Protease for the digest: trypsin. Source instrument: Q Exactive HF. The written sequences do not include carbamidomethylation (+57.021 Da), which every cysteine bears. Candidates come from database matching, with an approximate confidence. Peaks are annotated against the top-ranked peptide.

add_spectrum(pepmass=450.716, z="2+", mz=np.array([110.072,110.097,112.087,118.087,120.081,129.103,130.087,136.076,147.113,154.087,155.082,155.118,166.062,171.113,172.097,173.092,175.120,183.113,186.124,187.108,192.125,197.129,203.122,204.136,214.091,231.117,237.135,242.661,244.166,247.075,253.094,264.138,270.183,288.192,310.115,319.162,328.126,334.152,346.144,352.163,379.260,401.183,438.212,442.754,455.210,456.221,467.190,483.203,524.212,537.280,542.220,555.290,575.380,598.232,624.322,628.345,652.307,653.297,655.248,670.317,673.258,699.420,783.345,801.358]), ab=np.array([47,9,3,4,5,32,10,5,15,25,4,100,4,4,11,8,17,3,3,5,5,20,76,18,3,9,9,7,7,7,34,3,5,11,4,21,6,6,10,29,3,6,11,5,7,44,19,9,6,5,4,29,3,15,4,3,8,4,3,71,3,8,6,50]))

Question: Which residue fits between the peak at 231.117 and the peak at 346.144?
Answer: The peaks are 115.027 apart, matching aspartate (D) with residue mass 115.027.

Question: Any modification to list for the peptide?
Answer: No, nothing to report.

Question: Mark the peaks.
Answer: a(2) = 203.122 | y(6) = 670.317 | y(7) = 801.358 | Imm-H = 110.072 | y(4) = 456.221 | internal-HD = 253.094 | y(1)-H2O = 129.103 | y(5) = 555.290 | internal-DVH = 352.163 | y(3) = 319.162 | internal-DVHD = 467.190 | y(2) = 204.136 | y(1) = 147.113 | y(4)-H2O = 438.212 | b(3) = 346.144 | y(1)-NH3 = 130.087 | internal-MDVH = 483.203 | internal-VH = 237.135 | b(2) = 231.117 | y(6)-H2O = 652.307 | internal-MD = 247.075 | y(7)-H2O = 783.345 | y(7)++ = 401.183 | y(2)-NH3 = 187.108 | y(5)-H2O = 537.280 | internal-HDG = 310.115 | y(6)-NH3 = 653.297 | y(2)-H2O = 186.124

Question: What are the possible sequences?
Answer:
1. VMDVHDGK, 99%

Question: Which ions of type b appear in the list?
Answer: b2 and b3.

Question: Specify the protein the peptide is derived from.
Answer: Keratin, type I cytoskeletal 14 (KRT14, P02533), residues 452 to 459.

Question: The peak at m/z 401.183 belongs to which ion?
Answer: m/z 401.183 is due to y(7)++, that is, the last 7 residues (MDVHDGK), charge 2+.